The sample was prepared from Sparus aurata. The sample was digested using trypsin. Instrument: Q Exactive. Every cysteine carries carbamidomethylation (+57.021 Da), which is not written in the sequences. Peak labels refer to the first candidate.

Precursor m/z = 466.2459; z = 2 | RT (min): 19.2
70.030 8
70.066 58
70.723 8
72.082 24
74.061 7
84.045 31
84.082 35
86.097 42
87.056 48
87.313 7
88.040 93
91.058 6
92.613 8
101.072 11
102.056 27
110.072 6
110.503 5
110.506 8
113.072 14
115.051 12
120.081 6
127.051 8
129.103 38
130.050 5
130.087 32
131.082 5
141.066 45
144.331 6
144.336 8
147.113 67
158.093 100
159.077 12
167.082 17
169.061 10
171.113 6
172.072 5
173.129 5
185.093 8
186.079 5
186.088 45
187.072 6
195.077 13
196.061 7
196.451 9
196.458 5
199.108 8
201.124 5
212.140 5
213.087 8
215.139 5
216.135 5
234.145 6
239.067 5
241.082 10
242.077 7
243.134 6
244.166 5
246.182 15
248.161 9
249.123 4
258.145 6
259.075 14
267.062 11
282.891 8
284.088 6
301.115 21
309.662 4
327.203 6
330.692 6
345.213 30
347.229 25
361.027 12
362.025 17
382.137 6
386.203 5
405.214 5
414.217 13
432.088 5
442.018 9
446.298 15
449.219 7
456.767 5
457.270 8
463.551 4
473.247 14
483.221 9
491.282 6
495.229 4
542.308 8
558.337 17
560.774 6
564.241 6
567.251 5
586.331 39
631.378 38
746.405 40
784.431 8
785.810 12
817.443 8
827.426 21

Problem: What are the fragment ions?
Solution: 72.082 imm V; 74.061 imm T; 84.045 imm Q-NH3; 84.082 imm K-NH3; 87.056 a1; 88.040 imm D; 101.072 imm Q; 129.103 y1-H2O; 130.087 y1-NH3; 147.113 y1; 158.093 a2; 169.061 b2-NH3; 186.088 b2; 215.139 y4-NH3²⁺; 246.182 y2; 284.088 b3-NH3; 301.115 b3; 347.229 y3; 386.203 int GQVT; 446.298 y4; 567.251 b6-H2O; 631.378 y6; 746.405 y7; 817.443 y8

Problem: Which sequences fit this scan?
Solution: NADGQVTVK
Match confidence: high, 99%